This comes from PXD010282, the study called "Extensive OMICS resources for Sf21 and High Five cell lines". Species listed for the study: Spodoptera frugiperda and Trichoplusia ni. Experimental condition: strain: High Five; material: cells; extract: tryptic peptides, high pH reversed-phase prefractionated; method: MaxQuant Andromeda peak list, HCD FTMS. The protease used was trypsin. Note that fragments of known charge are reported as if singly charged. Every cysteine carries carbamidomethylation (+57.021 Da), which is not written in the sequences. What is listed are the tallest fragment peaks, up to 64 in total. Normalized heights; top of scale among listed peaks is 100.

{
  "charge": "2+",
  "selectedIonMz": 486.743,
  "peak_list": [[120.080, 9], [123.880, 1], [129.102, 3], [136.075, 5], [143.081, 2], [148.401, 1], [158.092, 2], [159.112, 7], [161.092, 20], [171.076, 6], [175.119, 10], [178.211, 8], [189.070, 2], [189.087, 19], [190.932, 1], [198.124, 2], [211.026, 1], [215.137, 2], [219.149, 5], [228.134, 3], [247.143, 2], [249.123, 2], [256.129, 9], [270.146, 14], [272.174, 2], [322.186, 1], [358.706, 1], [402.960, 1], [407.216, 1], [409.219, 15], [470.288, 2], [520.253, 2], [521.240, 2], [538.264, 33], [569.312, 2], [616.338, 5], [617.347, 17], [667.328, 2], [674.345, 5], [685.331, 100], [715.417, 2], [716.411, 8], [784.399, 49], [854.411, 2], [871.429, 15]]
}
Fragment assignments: {"y1": 175.12, "y2": 322.19, "y3": 409.22, "y4": 538.26, "y5": 685.33, "y6": 784.40, "y7": 871.43, "b2": 189.09, "y1-NH3": 158.09, "y4-H2O": 520.25, "y4-NH3": 521.24, "y7-NH3": 854.41, "b2-H2O": 171.08, "b3-H2O": 270.15, "a2": 161.09, "internal VF-CO": 219.15, "internal VF": 247.14, "immonium F": 120.08}
Best match: TSVFESFR (prob. 99%)
Elemental formula: C44H65N11O14; Monoisotopic mass: 971.4712 Da; Share of listed intensity explained: 76%; Bond coverage: 7 of 7; Observed mass: 971.471 Da; Residues the ladder does not order: none